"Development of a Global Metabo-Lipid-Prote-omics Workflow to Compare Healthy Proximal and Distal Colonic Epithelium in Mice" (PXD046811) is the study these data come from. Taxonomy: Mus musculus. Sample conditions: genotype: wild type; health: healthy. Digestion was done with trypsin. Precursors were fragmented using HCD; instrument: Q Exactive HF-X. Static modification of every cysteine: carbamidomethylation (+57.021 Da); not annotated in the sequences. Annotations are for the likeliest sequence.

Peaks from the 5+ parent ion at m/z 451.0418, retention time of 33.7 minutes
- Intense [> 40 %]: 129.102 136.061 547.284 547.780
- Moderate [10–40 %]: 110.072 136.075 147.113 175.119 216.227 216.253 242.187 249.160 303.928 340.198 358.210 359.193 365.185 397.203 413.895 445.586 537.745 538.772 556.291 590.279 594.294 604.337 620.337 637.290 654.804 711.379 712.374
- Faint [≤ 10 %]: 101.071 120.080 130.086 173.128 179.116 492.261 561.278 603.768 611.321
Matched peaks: y1 (147.113), y14²⁺ (711.379), y18³⁺ (594.294), b4 (358.210), b19³⁺ (611.321), y1-H2O (129.102), y1-NH3 (130.086), b4-H2O (340.198), imm Q (101.071), imm H (110.072)
Likeliest peptide: KAASLGSSQPSRPHVGEAATATK
P(correct): 0.60
Next best: none